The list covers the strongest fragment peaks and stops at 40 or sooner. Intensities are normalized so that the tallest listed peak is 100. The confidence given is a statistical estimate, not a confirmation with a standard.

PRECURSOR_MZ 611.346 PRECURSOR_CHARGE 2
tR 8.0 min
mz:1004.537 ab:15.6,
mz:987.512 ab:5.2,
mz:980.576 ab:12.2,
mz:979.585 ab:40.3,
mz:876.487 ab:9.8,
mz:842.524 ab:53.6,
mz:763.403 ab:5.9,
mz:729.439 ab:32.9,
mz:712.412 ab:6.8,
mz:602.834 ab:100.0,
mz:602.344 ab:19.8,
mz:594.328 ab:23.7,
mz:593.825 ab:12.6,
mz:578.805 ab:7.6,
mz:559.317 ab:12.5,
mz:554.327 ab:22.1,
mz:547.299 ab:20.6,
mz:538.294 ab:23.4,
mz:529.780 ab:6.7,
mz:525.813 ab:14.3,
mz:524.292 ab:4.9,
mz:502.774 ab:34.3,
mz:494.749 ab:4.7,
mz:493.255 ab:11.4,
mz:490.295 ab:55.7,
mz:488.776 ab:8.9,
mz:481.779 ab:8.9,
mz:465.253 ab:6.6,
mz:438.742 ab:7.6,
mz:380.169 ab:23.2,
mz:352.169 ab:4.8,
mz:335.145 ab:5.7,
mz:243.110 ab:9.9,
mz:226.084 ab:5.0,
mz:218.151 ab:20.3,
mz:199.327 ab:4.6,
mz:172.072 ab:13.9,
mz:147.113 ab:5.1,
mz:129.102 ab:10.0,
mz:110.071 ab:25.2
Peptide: NGAHLNRLQAK
ID confidence: almost certain, 99%
Chemical formula: C51H88N20O15; Monoisotopic mass: 1220.6738 Da; Explained intensity: 82%; Bonds covered: 9 of 10; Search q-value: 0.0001; From protein: Probable chemoreceptor glutamine deamidase CheD (cheD, A0A1M6FV54); Residues whose order the peaks leave open: N6-R7
Ion assignments: 110.071: immonium H, 129.102: y1-H2O, 147.113: y1, 172.072: b2, 218.151: y2, 226.084: b3-NH3, 243.110: b3, 380.169: b4, 438.742: b8^2, 481.779: y8-NH3^2, 490.295: y8^2, 493.255: b5, 502.774: b9^2, 525.813: y9^2, 529.780: b10-NH3^2, 538.294: b10^2, 554.327: y10^2, 602.344: parent-H2O^2, 602.834: parent-NH3^2, 712.412: y6-NH3, 729.439: y6, 763.403: b7, 842.524: y7, 876.487: b8, 979.585: y8, 987.512: b9-NH3, 1004.537: b9

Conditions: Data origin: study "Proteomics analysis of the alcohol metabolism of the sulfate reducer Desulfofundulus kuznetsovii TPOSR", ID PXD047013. This one is from Desulfofundulus sp. TPOSR. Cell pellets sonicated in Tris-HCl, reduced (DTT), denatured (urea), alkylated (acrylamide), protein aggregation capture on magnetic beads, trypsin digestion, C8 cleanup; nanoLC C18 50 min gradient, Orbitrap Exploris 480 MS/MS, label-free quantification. The sample: strain: TPOSR (DSM 110707); genome: GCF_011393055.1; material: cells; treatment: lactate (20 mM) as electron donor; time: mid-exponential phase. Proteins were proteolysed with trypsin. These are HCD spectra acquired on Orbitrap Exploris 480.